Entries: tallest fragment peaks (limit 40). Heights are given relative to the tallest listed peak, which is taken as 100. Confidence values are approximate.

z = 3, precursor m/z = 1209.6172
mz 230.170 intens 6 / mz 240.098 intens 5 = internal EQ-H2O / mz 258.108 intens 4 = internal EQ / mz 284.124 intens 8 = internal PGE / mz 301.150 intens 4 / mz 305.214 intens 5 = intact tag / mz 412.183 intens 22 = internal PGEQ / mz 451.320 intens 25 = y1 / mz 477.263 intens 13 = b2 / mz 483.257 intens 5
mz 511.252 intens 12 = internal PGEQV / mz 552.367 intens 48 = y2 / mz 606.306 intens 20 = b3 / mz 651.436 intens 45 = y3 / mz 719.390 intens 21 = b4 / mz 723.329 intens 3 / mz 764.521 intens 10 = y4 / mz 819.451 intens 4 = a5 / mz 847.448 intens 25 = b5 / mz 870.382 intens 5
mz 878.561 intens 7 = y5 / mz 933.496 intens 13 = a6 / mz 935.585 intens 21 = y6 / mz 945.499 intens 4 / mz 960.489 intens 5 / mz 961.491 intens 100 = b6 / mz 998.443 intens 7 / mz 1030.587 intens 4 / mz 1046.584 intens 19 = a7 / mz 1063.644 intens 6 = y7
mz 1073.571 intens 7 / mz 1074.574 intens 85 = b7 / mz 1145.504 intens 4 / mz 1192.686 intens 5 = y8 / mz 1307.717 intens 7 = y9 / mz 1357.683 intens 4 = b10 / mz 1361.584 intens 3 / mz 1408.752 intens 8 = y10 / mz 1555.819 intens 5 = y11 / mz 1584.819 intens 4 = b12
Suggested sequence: [+304.2071]-GDELQNIPGEQVTEEQFTDEQGNIVTK[+304.2071]
Confidence: almost certain
Modified residues: a TMTpro tag on the N-terminus and a TMTpro tag on K27
Mass error: +1.5 ppm
Cleavages seen: 19 of 26
Protein: Ankyrin-1 (Ank1, Q02357)
Protein positions: 1781-1807
Neutral mass: 3625.830 Da
Residues the ladder does not order: G1-D2, P8-E10, Q11-V12, T13-Q16

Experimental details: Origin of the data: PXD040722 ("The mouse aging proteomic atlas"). The biological source of the sample is Mus musculus. Sample conditions: strain: C57BL/6J; genotype: wild type; mixed in run: ages 6, 15, 24 and 30 months. Proteins were proteolysed with trypsin. Analysis was carried out on Orbitrap Fusion Lumos.